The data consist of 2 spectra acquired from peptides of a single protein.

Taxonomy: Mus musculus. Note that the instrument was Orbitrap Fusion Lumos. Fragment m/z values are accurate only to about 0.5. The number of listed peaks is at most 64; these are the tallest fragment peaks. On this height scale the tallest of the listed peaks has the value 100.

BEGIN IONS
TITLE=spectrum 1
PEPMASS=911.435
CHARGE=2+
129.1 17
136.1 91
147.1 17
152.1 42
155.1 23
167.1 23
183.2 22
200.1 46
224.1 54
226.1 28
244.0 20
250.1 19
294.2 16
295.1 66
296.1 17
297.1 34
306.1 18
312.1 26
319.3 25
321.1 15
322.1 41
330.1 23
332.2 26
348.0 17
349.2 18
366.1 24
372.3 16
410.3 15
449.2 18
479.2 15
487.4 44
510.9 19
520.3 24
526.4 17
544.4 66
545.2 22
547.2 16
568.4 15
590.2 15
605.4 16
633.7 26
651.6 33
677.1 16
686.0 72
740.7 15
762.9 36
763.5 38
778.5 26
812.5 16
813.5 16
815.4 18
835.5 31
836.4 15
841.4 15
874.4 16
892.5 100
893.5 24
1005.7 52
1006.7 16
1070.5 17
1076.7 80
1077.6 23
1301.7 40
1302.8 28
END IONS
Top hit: AQPGS[Phospho]PQALGGPHGPATAK
Confidence: 0.99
Fragment ions:
129.1 y1-H2O
147.1 y1
183.2 b2-NH3
200.1 b2
297.1 b3
319.3 y3
372.3 y4-H2O
487.4 y5
520.3 b6-H3PO4
526.4 y6-H2O
544.4 y6
545.2 y6 isotope
590.2 a6
651.6 y14++
686.0 y15-H3PO4++
763.5 y16++
778.5 y8
835.5 y9
836.4 y9 isotope
892.5 y10
893.5 y10 isotope
1005.7 y11
1006.7 y11 isotope
1076.7 y12
1077.6 y12 isotope
1301.7 y14
1302.8 y14 isotope

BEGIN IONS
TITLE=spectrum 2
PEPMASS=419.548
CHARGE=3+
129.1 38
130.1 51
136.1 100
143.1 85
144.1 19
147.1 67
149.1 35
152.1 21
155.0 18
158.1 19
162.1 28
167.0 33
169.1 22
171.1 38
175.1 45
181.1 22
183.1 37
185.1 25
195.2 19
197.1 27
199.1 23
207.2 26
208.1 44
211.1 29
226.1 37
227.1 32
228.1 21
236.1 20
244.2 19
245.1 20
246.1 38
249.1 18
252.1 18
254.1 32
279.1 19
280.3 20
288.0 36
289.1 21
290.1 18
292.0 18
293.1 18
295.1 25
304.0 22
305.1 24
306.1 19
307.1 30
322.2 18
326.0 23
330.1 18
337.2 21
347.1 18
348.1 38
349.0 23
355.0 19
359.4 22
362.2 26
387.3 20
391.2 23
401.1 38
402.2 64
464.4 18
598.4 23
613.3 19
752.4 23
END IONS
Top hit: VPLPGPGS[Phospho]PEVK
Confidence: 0.99
Fragment ions:
129.1 y1-H2O
147.1 y1
169.1 a2
197.1 b2
246.1 y2
464.4 b5
752.4 y8-H3PO4

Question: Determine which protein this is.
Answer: Caskin-1 (Caskin1, Q6P9K8).

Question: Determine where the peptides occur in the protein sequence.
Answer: AQPGSPQALGGPHGPATAK (787-805), VPLPGPGSPEVK (1252-1263).

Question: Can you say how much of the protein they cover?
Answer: Coverage 2% (31/1431 residues).